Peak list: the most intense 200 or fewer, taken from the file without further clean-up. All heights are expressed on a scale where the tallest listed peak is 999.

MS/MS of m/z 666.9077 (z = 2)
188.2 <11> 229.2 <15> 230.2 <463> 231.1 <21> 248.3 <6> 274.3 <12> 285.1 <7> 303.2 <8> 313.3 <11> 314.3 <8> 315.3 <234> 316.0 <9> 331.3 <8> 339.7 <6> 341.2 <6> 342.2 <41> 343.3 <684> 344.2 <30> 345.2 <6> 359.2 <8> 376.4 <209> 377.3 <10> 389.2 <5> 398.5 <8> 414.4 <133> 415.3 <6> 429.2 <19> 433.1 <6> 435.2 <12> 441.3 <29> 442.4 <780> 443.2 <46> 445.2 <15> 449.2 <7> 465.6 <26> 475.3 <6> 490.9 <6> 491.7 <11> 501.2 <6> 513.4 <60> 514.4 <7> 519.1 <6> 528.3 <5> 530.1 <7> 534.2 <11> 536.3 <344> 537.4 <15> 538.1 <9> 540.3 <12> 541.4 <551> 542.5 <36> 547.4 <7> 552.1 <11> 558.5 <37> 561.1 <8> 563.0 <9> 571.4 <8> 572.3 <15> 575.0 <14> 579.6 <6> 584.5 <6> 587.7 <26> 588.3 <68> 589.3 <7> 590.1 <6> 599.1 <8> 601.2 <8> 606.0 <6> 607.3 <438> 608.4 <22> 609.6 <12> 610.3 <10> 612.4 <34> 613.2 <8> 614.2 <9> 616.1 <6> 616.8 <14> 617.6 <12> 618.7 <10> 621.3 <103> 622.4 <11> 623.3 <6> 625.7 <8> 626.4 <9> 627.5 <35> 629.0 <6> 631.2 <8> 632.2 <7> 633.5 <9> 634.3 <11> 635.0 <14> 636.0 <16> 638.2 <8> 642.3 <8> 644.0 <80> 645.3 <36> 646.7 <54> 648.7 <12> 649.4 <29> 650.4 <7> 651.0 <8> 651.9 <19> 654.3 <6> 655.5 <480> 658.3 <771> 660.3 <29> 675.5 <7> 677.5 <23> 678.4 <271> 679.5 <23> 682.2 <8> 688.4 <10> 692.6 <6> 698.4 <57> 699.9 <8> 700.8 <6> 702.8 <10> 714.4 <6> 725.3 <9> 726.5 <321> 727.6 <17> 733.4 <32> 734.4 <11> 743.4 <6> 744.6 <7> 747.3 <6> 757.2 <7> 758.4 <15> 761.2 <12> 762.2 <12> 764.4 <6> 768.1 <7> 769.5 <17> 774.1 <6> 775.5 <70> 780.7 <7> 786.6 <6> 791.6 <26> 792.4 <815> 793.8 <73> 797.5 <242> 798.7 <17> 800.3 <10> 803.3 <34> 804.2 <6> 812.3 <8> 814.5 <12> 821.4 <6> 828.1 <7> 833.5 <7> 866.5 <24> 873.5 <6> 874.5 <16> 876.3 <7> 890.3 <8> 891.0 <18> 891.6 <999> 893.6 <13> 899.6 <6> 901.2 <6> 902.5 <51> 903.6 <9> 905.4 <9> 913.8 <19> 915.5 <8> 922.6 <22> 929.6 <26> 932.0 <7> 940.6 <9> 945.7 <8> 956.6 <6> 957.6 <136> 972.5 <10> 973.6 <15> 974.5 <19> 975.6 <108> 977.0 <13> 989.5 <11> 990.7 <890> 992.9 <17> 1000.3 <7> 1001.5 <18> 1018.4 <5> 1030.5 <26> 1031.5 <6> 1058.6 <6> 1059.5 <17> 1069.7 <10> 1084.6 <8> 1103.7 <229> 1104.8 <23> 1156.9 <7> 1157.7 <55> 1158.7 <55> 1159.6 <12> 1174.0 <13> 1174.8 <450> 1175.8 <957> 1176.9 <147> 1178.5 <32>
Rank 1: [TMT6plex]-LVVNAAC[Carbamidomethyl]K[TMT6plex] (prob. 0.99)
Modified residues: a TMT 6/10/11-plex tag on the N-terminus, carbamidomethylation on C7 and a TMT 6/10/11-plex tag on K8
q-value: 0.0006
Measured neutral mass: 1331.801 Da
Cleavage: one end was not made by the enzyme
Order not shown by the fragments: none
Peaks accounted for: {"376.4": "y(1)", "536.3": "y(2)", "607.3": "y(3)", "678.4": "y(4)", "792.4": "y(5)", "891.6": "y(6)", "990.7": "y(7)", "343.3": "b(1)", "442.4": "b(2)", "541.4": "b(3)", "655.5": "b(4)", "726.5": "b(5)", "797.5": "b(6)", "957.6": "b(7)", "775.5": "y(5)-NH3", "315.3": "a(1)", "414.4": "a(2)", "513.4": "a(3)", "627.5": "a(4)", "929.6": "a(7)", "658.3": "precursor-H2O^2", "377.3": "y(1)+i", "443.2": "b(2)+i", "537.4": "y(2)+i", "542.5": "b(3)+i", "608.4": "y(3)+i", "679.5": "y(4)+i", "727.6": "b(5)+i", "798.7": "b(6)+i"}

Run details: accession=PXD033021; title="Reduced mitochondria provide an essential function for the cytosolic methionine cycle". Sample from Paratrimastix pyriformis. Sample conditions: material: cells; tmt channels: differential centrifugation subcellular fractions (LOPIT). The protease here was trypsin. Acquisition details: instrument Orbitrap Fusion, fragmentation CID. MS2 resolution: low (0.5 m/z tolerance).